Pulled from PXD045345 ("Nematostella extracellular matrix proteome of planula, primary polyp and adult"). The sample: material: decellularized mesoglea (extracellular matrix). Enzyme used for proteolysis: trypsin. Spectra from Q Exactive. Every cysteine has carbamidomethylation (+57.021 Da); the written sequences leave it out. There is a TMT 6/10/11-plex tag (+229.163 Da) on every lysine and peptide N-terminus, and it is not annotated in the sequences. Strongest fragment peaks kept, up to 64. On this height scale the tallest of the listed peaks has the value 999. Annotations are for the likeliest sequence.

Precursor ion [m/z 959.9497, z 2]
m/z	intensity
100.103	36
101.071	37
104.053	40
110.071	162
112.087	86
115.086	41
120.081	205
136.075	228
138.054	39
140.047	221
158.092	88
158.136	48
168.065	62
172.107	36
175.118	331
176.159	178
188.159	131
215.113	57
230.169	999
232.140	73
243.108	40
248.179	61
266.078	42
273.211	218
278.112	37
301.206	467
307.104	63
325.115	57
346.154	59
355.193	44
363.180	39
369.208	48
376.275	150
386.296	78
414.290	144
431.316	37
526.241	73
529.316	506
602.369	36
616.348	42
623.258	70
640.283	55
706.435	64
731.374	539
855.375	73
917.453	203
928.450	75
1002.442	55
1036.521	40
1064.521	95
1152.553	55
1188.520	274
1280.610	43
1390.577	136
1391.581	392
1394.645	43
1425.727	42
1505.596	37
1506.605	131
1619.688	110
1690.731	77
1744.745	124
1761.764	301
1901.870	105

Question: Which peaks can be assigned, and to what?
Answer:
ion	m/z
y1	175.118
y2	232.140
y3	363.180
y4	526.241
y5	640.283
y7	855.375
y8	1002.442
y9	1188.520
y11	1390.577
y12	1505.596
b1	301.206
b2	414.290
b3	529.316
b4	616.348
b5	731.374
b6	917.453
b7	1064.521
y1-NH3	158.092
y2-NH3	215.113
y3-NH3	346.154
y5-NH3	623.258
a1	273.211
a2	386.296
a7	1036.521
int. QN	243.108
int. NY	278.112
imm(Q)	101.071
imm(M)	104.053
imm(R-NH3)	112.087
imm(F)	120.081
imm(Y)	136.075
tag ion	230.169

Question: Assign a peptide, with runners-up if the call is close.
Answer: ALDSDWFSQNYMGR, 99%

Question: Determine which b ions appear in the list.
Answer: b1, b2, b3, b4, b5, b6 and b7.

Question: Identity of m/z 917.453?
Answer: Peak at m/z 917.453, assigned b6: the first 6 residues (ALDSDW), charge 1+.

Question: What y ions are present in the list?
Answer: y1, y2, y3, y4, y5, y7, y8, y9, y11 and y12.

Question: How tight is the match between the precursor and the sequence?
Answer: The theoretical value, m/z 959.9514, yields a relative error of -1.8 ppm.